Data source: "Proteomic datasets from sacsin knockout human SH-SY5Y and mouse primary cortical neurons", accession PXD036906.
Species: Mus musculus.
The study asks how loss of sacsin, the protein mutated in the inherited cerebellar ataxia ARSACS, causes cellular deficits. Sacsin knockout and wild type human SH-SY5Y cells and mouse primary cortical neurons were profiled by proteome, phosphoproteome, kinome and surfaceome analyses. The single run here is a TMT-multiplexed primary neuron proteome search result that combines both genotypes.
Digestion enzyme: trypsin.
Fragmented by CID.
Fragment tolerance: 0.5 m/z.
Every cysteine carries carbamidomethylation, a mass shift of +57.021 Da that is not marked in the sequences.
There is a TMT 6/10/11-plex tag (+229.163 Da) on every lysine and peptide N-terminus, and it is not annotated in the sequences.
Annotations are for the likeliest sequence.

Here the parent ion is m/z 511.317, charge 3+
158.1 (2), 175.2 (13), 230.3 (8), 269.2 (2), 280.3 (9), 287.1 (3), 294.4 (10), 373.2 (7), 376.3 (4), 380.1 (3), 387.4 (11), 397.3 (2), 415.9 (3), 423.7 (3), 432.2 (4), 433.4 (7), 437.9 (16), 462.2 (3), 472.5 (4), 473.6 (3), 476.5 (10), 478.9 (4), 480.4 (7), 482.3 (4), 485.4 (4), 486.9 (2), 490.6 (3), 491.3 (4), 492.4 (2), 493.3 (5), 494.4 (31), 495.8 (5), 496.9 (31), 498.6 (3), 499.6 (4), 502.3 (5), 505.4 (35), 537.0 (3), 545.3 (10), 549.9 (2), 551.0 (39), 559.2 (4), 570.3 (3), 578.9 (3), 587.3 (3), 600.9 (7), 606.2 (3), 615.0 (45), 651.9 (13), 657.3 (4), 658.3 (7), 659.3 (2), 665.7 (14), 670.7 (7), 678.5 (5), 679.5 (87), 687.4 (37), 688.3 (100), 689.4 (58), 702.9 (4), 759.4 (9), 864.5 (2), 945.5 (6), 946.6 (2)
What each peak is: b7++ at 679.5, b6++ at 615.0, b5++ at 551.0, parent-H2O+++ at 505.4, b4++ at 494.4, b3++ at 437.9, y1 at 175.2, b2++ at 387.4, b1++ at 294.4, y4 at 545.3, y6 at 759.4, y5 at 658.3, y7 at 945.5, y3 at 432.2, b1 at 587.3, y6++ at 380.1, y2-NH3 at 287.1, y7 isotope at 946.6, y1-NH3 at 158.1, y5 isotope at 659.3
Putative IDs:
1. KWTLLQER (prob. 0.99)
PTMs: only the fixed ones; Bond coverage: 7 of 7; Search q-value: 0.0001; Order not fixed by the main ion series: none